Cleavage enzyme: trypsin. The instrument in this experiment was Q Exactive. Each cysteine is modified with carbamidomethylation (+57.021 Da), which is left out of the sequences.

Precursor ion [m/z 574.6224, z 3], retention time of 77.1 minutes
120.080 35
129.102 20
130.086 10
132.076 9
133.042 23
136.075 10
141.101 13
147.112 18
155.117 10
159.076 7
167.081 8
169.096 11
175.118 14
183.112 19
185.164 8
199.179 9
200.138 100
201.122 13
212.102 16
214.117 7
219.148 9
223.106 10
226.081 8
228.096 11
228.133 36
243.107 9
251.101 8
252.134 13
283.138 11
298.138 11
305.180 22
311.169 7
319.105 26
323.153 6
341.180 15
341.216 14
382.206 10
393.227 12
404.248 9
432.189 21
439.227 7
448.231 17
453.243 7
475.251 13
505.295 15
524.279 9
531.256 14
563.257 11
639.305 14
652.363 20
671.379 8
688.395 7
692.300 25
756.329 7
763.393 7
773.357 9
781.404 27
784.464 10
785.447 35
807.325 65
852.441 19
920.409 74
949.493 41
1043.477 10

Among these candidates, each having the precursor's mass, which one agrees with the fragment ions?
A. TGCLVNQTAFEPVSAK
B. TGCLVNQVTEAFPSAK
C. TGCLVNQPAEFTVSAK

Option C.

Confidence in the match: 99%
Explained peaks:
  147.112 y1
  305.180 y3
  404.248 y4
  505.295 y5
  652.363 y6
  781.404 y7
  852.441 y8
  949.493 y9
  475.251 y9^2
  159.076 b2
  319.105 b3
  432.189 b4
  531.256 b5
  773.357 b7
  129.102 y1-18
  130.086 y1-17
  200.138 y2-18
  201.122 y2-17
  763.393 y7-18
  756.329 b7-17
  298.138 internal PAE
  439.227 internal VNQP
  120.080 imm(F)
  133.042 imm(C(cam))
Another precursor seems to contribute: NLLDEDLCR, charge 2, m/z 574.27; its peaks: y1 175.118, b2 228.133, b3 341.216, y3 448.231, y4 563.257, y5 692.300, y6 807.325, y7 920.409